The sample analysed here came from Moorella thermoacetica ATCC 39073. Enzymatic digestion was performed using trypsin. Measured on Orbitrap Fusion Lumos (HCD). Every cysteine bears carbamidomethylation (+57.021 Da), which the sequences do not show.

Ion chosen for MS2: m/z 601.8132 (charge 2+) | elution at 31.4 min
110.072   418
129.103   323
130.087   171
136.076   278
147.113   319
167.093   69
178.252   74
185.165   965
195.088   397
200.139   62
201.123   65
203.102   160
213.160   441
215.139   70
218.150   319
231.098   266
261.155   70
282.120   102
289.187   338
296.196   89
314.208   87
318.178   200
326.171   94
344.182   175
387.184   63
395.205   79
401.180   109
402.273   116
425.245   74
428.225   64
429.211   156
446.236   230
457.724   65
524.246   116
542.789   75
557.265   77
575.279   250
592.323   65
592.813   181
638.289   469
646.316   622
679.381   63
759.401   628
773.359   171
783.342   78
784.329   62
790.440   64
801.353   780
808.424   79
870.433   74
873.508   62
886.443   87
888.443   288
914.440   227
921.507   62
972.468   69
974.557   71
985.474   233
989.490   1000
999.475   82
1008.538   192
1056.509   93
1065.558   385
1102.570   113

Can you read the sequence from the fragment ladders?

Since the precursor at m/z 601.8132 has charge 2+, its neutral mass is 1201.612 Da.

y-ion series, C-terminus onward, starting at 19.018 (water plus a proton):
y1 147.113: +128.095 = K
y2 218.150: +71.037 = A
y3 289.187: +71.037 = A
y4 402.273: +113.086 = L/I
y6 679.381: +277.108 = a gap that fits N + Y (order open)
y7 808.424: +129.043 = E
y8 921.507: +113.083 = L/I
y9 1008.538: +87.031 = S
y10 1065.558: +57.020 = G
Spacing between the final y ion and MH+: 137.06 = H

The b-ion series, read from the N-terminus, with a start of 1.007 (one proton):
b2 195.088: +194.081 = a gap that fits G + H (order open)
b3 282.120: +87.032 = S
b4 395.205: +113.085 = L/I
b5 524.246: +129.041 = E
b6 638.289: +114.043 = N
b7 801.353: +163.064 = Y
b8 914.440: +113.087 = L/I
b9 985.474: +71.034 = A
b10 1056.509: +71.035 = A
From the final b ion to the whole peptide (MH+ minus water): 128.10 = K

Peptide match HGSLENYIAAK; calc. mass 1201.609 Da. The masses do not tell L from I, so that choice is not read from the ladders.

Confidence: confident, 99%
Identified fragments: 147.113 y1, 218.150 y2, 289.187 y3, 402.273 y4, 679.381 y6, 808.424 y7, 921.507 y8, 1008.538 y9, 1065.558 y10, 195.088 b2, 282.120 b3, 395.205 b4, 524.246 b5, 638.289 b6, 801.353 b7, 401.180 b7^2+, 914.440 b8, 457.724 b8^2+, 985.474 b9, 1056.509 b10, 129.103 y1-H2O, 130.087 y1-NH3, 200.139 y2-H2O, 201.123 y2-NH3, 783.342 b7-H2O, 784.329 b7-NH3, 167.093 a2, 773.359 a7, 886.443 a8, 592.813 precursor-H2O^2+, 110.072 Imm-H, 136.076 Imm-Y
Apparently also in the isolation window: VLTELAEQGNK, charge 2, m/z 601.32; its peaks: 213.160 b2, 261.155 y2, 314.208 b3, 318.178 y3, 446.236 y4, 575.279 y5, 646.316 y6, 759.401 y7, 888.443 y8, 989.490 y9, 1102.570 y10